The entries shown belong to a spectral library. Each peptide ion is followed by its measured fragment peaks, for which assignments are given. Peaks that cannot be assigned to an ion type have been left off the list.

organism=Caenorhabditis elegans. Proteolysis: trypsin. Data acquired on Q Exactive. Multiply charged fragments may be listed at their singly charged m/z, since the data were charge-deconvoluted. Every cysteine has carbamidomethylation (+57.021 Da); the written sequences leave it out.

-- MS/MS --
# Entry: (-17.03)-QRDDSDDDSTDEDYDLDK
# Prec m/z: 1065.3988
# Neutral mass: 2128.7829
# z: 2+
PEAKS
  147.112(8) = y1
  262.140(14) = y2
  375.224(8) = y3
  490.248(5) = y4
  498.189(5) = b4
  653.312(6) = y5
  700.253(5) = b6
  815.280(10) = b7
  897.380(4) = y7
  930.298(8) = b8
  1233.406(10) = b11
  1477.467(4) = b13
  1755.565(7) = b15
  2129.777(100) = p
Posterior probability: 99%

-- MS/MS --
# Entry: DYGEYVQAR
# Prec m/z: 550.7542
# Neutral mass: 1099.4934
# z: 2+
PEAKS
  158.092(2) = y1-NH3
  175.119(17) = y1
  187.071(4) = internal GE
  246.156(3) = y2
  251.102(100) = a2
  279.097(15) = b2
  336.118(4) = b3
  374.214(7) = y3
  473.283(15) = y4
  636.345(47) = y5
  765.391(11) = y6
  822.410(85) = y7
Posterior probability: 99%

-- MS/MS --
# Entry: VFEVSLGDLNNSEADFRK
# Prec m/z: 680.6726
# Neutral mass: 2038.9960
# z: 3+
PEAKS
  173.128(16) = internal SL-CO
  183.113(6) = internal SL-H2O
  187.108(4) = internal VS
  201.123(25) = internal SL
  211.108(4) = internal EV-H2O
  219.149(100) = a2
  228.135(2) = internal LN
  229.118(6) = internal EV
  247.144(58) = b2
  249.123(8) = internal FE-CO
  277.118(30) = internal FE
  286.140(10) = internal LGD
  298.139(11) = internal EVS-H2O
  303.213(5) = y2
  316.151(3) = internal EVS
  348.191(3) = a3
  373.172(10) = internal SLGD
  376.186(36) = b3
  450.282(38) = y3
  463.217(1) = internal FEVS
  475.252(2) = b4
  565.311(7) = y4
  636.347(14) = y5
  765.383(12) = y6
  774.381(2) = y14-H2O^2+
  852.416(20) = y7
  949.440(5) = y8-NH3
  966.465(23) = y8
  1063.479(8) = y9-NH3
  1080.505(43) = y9
  1176.567(4) = y10-NH3
  1193.594(35) = y10
  1308.617(16) = y11
  1348.617(17) = y12-NH3
  1365.635(85) = y12
  1461.700(4) = y13-NH3
  1478.719(34) = y13
  1548.735(14) = y14-NH3
  1565.754(72) = y14
  1647.803(5) = y15-NH3
  1664.822(38) = y15
  1775.851(18) = y16-H2O
  1793.864(30) = y16
  1940.929(8) = y17
Posterior probability: 99%

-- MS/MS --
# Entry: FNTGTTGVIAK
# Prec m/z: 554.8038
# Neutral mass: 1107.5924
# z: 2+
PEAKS
  147.112(44) = y1
  159.077(5) = internal TG
  216.098(9) = internal NT
  218.150(60) = y2
  234.124(8) = a2
  245.092(50) = b2-NH3
  262.118(91) = b2
  331.232(45) = y3
  345.155(4) = b3-H2O
  363.164(10) = b3
  415.243(33) = y9-H2O^2+
  472.266(13) = y10-H2O^2+
  472.757(8) = y10-NH3^2+
  487.323(28) = y5
  588.372(35) = y6
  689.419(10) = y7
  746.442(70) = y8
  847.487(100) = y9
  944.504(6) = y10-NH3
Posterior probability: 99%

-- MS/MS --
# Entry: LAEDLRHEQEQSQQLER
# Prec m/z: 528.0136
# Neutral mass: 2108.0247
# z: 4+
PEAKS
  157.134(36) = a2
  158.092(6) = y1-NH3
  175.119(62) = y1
  185.128(28) = b2
  216.098(7) = internal QS
  240.098(14) = internal EQ-H2O
  258.106(4) = internal EQ
  304.160(38) = y2
  400.217(4) = y3-NH3
  417.244(81) = y3
  482.743(3) = b8^2+
  545.304(100) = y4
  656.341(14) = y5-NH3
  666.323(5) = b11-H2O^2+
  673.364(11) = y5
  698.380(4) = b6
  706.336(13) = y11^2+
  760.390(8) = y6
  774.362(4) = b13-NH3^2+
  782.864(3) = b13^2+
  835.442(4) = b7
  1092.545(39) = b9
  1221.582(75) = b10
  1349.642(69) = b11
  1418.667(42) = b12-H2O
  1436.676(23) = b12
Posterior probability: 99%

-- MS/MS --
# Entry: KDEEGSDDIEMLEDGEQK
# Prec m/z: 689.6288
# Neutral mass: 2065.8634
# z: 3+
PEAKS
  147.113(11) = y1
  187.086(16) = b3^2+
  275.172(11) = y2
  461.238(14) = y4
  576.264(38) = y5
  705.305(100) = y6
  818.393(60) = y7
  876.318(88) = b8
  949.424(41) = y8
  1118.437(34) = b10
Posterior probability: 99%